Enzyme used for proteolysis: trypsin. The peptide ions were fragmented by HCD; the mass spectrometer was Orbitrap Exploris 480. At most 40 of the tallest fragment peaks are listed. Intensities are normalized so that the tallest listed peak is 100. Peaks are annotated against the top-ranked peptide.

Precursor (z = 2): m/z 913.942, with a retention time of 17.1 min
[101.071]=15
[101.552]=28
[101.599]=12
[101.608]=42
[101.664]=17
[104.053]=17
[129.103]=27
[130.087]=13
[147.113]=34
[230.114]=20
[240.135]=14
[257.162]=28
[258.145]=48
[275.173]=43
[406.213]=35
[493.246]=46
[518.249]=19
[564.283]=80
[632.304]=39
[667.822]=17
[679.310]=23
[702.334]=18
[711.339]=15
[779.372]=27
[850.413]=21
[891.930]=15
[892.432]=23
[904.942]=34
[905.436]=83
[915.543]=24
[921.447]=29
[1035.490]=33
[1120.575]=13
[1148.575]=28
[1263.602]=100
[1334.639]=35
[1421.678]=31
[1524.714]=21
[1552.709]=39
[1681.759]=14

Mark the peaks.
1263.602 b11
905.436 p-17^2
564.283 y5
258.145 y2-17
493.246 y4
275.173 y2
632.304 b11^2
1552.709 b14
1334.639 b12
406.213 y3
147.113 y1
904.942 p-18^2
1035.490 b9
1421.678 b13
921.447 b8
257.162 y2-18
1148.575 b10
129.103 y1-18
779.372 b6
679.310 y6
1524.714 a14
850.413 b7
230.114 b2
518.249 b9^2
702.334 b13-18^2
667.822 b12^2
104.053 immonium M
711.339 b13^2
101.071 immonium Q
130.087 y1-17
1120.575 a10

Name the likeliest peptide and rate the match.
TQYRTEAANLDASMQK
Est. probability: 99%
Competing matches: none

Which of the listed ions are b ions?
b2, b6, b7, b8, b9, b10, b11, b12, b13 and b14.

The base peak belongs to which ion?
m/z 1263.602 is assigned as b11, that is, the first 11 residues (TQYRTEAANLD), charge 1+.

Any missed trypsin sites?
1, located after R4.

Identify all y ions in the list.
y1, y2, y3, y4, y5 and y6.